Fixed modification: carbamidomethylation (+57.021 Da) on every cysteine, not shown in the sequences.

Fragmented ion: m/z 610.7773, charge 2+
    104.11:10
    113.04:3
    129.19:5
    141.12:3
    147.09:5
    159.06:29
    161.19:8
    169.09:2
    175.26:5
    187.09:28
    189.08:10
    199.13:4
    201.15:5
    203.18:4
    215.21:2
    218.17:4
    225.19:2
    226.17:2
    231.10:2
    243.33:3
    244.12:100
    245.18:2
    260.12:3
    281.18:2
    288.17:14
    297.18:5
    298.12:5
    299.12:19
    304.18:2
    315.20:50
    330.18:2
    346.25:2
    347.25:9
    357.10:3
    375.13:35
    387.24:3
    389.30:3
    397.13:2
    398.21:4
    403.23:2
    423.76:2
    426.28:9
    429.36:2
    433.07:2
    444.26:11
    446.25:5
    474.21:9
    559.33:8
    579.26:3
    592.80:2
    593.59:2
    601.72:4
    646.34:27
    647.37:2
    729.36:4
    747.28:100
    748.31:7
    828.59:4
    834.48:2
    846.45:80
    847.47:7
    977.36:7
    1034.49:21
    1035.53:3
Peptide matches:
#1 DAGMVTSDEPAK, probability 99%
Chemical formula: C49H81N13O21S
Mass error: +0.8 ppm
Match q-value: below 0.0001
Observed mass: 1219.540 Da
Order taken from the database: D1-A2
Peak identities:
    104.11:10 <imm. M>
    113.04:3 <unassigned>
    129.19:5 <y1-H2O>
    141.12:3 <unassigned>
    147.09:5 <y1>
    159.06:29 <a2>
    161.19:8 <unassigned>
    169.09:2 <b2-H2O>
    175.26:5 <unassigned>
    187.09:28 <b2>
    189.08:10 <unassigned>
    199.13:4 <unassigned>
    201.15:5 <y2-NH3>
    203.18:4 <unassigned>
    215.21:2 <unassigned>
    218.17:4 <y2>
    225.19:2 <unassigned>
    226.17:2 <unassigned>
    231.10:2 <unassigned>
    243.33:3 <unassigned>
    244.12:100 <b3>
    245.18:2 <unassigned>
    260.12:3 <unassigned>
    281.18:2 <unassigned>
    288.17:14 <unassigned>
    297.18:5 <y3-H2O>
    298.12:5 <y3-NH3>
    299.12:19 <unassigned>
    304.18:2 <unassigned>
    315.20:50 <y3>
    330.18:2 <unassigned>
    346.25:2 <unassigned>
    347.25:9 <a4>
    357.10:3 <b4-H2O>
    375.13:35 <b4>
    387.24:3 <unassigned>
    389.30:3 <unassigned>
    397.13:2 <unassigned>
    398.21:4 <unassigned>
    403.23:2 <unassigned>
    423.76:2 <y8^2>
    426.28:9 <y4-H2O>
    429.36:2 <unassigned>
    433.07:2 <unassigned>
    444.26:11 <y4>
    446.25:5 <a5>
    474.21:9 <b5>
    559.33:8 <y5>
    579.26:3 <unassigned>
    592.80:2 <unassigned>
    593.59:2 <unassigned>
    601.72:4 <unassigned>
    646.34:27 <y6>
    647.37:2 <y6 iso1>
    729.36:4 <y7-H2O>
    747.28:100 <y7>
    748.31:7 <y7 iso1>
    828.59:4 <unassigned>
    834.48:2 <unassigned>
    846.45:80 <y8>
    847.47:7 <y8 iso1>
    977.36:7 <unassigned>
    1034.49:21 <y10>
    1035.53:3 <y10 iso1>

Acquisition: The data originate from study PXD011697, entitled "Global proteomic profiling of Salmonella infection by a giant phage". Biological source: Salmonella phage SPN3US. Recorded for this sample: material: cells; medium: M9CA medium with glucose. The proteins were cleaved with trypsin. Data acquired on Orbitrap Fusion Lumos. Fragment tolerance: 0.5 m/z.